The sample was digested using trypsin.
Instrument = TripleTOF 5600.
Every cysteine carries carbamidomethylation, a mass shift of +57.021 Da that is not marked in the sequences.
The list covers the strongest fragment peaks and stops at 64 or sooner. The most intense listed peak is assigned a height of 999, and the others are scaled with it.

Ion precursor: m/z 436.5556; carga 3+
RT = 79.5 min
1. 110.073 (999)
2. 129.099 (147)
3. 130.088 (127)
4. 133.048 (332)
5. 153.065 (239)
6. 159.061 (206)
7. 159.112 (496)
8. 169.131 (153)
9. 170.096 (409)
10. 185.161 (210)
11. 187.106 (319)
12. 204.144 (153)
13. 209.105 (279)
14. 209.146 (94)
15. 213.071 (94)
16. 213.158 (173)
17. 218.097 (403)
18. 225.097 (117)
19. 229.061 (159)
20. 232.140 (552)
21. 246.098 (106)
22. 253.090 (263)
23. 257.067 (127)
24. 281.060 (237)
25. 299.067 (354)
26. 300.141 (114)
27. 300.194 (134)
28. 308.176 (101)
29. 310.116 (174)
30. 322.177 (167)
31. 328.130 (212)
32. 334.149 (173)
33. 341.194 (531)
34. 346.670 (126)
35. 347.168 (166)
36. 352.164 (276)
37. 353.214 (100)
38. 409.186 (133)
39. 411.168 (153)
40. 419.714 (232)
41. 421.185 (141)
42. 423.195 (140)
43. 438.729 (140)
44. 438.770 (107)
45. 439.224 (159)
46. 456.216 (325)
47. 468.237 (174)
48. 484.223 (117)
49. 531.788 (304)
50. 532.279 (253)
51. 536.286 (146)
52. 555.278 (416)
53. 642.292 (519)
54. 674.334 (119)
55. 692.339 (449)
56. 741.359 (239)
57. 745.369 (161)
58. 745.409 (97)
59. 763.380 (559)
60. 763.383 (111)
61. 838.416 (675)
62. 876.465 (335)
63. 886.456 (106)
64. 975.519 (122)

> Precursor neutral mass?
It comes to 1306.645 Da, via (m/z − 1.00728) × 3.

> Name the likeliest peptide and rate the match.
LVCPPVSAHDGR
Assignment confidence: near certain

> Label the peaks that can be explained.
110.073 immonium H; 185.161 a2; 213.158 b2; 232.140 y2; 347.168 y3; 419.714 y8^2; 468.237 y9^2; 484.223 y4; 642.292 y6; 741.359 y7; 838.416 y8

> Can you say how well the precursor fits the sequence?
Error -0.2 ppm vs. calculated m/z 436.5557.

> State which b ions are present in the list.
b2.